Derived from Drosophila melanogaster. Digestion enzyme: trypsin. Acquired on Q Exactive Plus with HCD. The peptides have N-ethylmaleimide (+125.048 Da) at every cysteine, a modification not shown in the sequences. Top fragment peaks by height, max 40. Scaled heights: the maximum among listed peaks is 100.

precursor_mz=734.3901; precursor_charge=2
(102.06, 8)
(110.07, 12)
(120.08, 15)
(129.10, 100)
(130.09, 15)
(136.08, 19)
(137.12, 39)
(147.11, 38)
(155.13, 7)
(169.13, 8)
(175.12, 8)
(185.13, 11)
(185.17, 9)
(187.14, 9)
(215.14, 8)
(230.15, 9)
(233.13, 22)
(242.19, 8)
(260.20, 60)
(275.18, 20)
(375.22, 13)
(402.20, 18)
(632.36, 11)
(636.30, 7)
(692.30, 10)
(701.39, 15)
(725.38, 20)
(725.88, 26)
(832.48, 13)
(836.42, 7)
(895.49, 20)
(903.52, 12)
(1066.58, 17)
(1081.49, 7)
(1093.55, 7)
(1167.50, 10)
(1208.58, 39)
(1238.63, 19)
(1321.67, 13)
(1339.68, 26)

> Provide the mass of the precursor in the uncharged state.
The expression (m/z − 1.00728) × 2 evaluates to 1466.766 Da.

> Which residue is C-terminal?
K, lysine.

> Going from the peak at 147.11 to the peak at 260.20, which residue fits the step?
It works out to 113.09, which fits leucine or isoleucine (L/I) (residue mass 113.08).

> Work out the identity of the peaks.
147.11,y1
260.20,y2
375.22,y3
632.36,y6
832.48,y8
903.52,y9
1066.58,y10
1238.63,y12
1339.68,y13
230.15,b2
402.20,b4
636.30,b6
836.42,b8
1093.55,b11
1208.58,b12
1321.67,b13
129.10,y1-H2O
130.09,y1-NH3
242.19,y2-H2O
725.38,precursor-H2O++
725.88,precursor-NH3++
136.08,Imm-Y

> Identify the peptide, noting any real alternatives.
KTGDYASLSGIDLK
Confidence: near certain, 99%

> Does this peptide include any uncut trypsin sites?
1 left uncut: after K1.

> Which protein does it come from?
RNA-binding protein NOB1 (Dmel\CG2972, Q9W2Y4), residues 76 to 89.